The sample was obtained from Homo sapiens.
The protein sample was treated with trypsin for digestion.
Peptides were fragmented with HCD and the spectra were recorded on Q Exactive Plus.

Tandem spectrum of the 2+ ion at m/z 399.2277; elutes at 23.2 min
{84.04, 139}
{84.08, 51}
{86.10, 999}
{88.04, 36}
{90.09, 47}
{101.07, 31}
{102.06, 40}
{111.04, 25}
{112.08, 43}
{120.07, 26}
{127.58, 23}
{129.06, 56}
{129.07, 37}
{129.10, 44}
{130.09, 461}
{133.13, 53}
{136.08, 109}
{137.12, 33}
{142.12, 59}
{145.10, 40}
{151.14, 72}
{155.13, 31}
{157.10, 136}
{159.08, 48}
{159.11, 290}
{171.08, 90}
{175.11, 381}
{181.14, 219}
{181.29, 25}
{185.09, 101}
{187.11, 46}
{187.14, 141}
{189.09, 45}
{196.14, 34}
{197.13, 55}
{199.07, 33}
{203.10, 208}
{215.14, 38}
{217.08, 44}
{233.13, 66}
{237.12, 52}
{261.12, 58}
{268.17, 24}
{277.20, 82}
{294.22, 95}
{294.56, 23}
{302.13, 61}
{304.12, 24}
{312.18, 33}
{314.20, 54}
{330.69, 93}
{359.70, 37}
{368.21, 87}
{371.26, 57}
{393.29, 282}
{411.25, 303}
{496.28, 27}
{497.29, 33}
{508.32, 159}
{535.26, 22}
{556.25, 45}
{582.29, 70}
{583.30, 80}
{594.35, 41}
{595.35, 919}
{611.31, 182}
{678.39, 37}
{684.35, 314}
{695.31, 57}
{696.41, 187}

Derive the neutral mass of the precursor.
It is 796.441 Da, since (m/z − 1.00728) × 2 gives that value.

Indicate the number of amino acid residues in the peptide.
A total of 7 residues.

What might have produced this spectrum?
TTSDVLR[+6.0201]
Conf.: 0.99
Alternatives: none found

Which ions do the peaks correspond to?
86.10 → Imm-L/I
88.04 → Imm-D
171.08 → int TS-18
175.11 → a2
181.14 → y1
185.09 → b2-18
189.09 → int TS
203.10 → b2
277.20 → y2-17
294.22 → y2
302.13 → int SDV
393.29 → y3
508.32 → y4
595.35 → y5
678.39 → y6-18
696.41 → y6

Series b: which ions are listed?
b2.

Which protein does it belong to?
Mediator of RNA polymerase II transcription subunit 13-like (MED13L, Q71F56), residues 2161 to 2167.

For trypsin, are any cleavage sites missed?
Missed sites: 0.